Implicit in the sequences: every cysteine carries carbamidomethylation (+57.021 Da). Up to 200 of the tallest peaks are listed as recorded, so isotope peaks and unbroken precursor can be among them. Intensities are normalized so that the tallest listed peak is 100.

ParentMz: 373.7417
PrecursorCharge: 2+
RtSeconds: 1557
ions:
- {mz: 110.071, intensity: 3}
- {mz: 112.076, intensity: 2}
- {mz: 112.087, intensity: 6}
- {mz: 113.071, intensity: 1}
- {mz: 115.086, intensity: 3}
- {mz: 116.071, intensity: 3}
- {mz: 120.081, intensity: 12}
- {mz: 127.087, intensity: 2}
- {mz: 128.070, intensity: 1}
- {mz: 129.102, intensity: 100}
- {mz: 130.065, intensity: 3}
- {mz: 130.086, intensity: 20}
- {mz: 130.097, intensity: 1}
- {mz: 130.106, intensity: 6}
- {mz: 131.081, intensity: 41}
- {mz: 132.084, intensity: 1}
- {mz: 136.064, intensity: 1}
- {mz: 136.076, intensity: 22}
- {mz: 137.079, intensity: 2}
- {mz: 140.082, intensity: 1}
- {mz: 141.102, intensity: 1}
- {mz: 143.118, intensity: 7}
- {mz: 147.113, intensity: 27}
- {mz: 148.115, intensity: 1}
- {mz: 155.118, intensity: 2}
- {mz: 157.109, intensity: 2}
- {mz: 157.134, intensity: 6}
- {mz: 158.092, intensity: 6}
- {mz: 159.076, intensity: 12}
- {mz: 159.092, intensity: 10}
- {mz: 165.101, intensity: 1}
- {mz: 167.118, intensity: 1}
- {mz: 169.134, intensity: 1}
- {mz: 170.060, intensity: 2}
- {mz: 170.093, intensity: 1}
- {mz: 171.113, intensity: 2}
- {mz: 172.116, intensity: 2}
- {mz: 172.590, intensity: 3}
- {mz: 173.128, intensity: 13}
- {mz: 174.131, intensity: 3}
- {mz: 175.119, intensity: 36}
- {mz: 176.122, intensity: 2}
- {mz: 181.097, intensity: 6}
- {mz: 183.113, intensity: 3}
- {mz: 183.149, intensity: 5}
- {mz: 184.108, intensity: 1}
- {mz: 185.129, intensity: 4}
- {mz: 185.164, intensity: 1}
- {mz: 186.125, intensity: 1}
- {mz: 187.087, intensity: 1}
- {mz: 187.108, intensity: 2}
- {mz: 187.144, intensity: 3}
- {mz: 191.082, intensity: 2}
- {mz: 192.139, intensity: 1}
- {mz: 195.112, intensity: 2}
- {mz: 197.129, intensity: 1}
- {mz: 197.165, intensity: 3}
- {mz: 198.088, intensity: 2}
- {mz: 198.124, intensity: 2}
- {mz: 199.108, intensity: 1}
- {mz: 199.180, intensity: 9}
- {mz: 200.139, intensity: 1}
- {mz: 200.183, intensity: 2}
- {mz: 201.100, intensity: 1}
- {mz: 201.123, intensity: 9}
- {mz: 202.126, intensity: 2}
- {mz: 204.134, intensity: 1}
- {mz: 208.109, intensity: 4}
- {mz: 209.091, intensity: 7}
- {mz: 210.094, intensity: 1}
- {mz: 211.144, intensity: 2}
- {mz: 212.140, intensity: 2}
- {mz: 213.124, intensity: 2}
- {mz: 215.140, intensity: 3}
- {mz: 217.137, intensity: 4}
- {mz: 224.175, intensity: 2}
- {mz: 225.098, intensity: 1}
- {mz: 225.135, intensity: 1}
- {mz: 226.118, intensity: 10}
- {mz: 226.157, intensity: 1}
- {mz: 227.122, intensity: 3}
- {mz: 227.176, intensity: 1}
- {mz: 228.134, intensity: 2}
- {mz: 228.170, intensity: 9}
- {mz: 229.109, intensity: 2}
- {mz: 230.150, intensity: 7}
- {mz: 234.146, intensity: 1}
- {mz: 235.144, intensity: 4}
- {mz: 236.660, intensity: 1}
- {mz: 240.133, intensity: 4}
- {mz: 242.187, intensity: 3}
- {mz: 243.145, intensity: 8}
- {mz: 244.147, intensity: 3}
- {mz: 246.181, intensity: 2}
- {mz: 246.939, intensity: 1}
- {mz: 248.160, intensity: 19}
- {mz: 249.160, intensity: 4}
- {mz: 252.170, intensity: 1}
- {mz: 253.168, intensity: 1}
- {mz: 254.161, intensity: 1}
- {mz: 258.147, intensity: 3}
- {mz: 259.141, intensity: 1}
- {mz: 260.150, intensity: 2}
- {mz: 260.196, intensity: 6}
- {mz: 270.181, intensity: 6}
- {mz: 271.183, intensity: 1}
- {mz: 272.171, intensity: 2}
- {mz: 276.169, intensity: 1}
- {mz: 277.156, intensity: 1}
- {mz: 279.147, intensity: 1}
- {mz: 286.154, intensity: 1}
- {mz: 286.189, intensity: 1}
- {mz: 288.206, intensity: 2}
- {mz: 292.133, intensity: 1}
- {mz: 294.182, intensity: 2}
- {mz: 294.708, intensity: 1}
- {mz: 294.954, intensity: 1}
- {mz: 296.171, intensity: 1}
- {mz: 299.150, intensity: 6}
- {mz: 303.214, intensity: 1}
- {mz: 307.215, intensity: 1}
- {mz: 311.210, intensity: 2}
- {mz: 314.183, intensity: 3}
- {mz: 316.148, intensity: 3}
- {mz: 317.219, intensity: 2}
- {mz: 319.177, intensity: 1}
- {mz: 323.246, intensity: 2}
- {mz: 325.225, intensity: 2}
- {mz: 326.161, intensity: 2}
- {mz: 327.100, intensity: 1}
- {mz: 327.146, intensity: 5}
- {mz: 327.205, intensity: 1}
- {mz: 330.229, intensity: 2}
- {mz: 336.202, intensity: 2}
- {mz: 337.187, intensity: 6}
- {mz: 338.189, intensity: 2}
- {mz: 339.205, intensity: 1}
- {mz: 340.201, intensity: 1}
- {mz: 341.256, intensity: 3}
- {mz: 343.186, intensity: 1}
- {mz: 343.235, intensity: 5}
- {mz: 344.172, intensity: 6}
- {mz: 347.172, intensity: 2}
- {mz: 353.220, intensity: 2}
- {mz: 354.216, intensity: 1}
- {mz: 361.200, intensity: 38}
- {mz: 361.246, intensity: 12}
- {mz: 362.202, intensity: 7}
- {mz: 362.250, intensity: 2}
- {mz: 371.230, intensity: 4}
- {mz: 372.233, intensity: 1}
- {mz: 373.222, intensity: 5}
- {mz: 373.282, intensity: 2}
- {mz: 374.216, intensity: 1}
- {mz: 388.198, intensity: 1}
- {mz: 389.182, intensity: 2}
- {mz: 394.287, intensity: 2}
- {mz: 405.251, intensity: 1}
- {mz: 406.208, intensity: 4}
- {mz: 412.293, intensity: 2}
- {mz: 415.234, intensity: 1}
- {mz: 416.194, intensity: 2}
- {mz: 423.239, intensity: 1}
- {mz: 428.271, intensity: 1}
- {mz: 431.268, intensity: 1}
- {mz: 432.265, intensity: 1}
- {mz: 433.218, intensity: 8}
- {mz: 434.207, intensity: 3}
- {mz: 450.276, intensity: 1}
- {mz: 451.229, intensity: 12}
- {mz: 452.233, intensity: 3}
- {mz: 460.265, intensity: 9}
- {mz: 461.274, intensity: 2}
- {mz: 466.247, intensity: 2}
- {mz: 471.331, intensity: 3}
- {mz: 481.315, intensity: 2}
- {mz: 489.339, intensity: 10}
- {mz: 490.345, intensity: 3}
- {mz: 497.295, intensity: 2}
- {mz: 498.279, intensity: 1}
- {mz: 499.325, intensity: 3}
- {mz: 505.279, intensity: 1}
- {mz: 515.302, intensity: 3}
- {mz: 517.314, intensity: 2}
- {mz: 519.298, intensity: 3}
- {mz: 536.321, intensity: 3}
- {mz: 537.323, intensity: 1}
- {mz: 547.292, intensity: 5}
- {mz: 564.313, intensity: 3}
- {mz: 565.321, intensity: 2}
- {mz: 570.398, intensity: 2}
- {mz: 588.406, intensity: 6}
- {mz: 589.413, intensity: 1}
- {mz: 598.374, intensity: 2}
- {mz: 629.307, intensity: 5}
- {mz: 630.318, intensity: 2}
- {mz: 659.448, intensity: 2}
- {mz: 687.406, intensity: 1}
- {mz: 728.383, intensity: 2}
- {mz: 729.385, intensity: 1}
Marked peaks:
ion	m/z
y1-H2O	129.10
y1-NH3	130.09
a2	131.08
a2 isotope	132.08
y1	147.11
y1 isotope	148.12
b2	159.08
a3	230.15
y4-NH3++	236.66
b3-H2O	240.13
y2	248.16
y2 isotope	249.16
b3	258.15
y5++	294.71
y6++	330.23
int. VKL	341.26
y3-H2O	343.24
y3	361.25
y3 isotope	362.25
int. AVKL	412.29
y4-H2O	471.33
b5-H2O	481.32
y4	489.34
y4 isotope	490.35
b5	499.33
y5-H2O	570.40
y5	588.41
y5 isotope	589.41
y6	659.45
Interpretation: SAVKLTK
How sure: high, 95%
Elemental formula: C33H63N9O10 | Calculated mass: 745.4698 Da | Precursor error: -1.3 ppm | Residues the ladder does not order: none

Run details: Method used for fragmentation: HCD. The sample consists of synthetic peptides.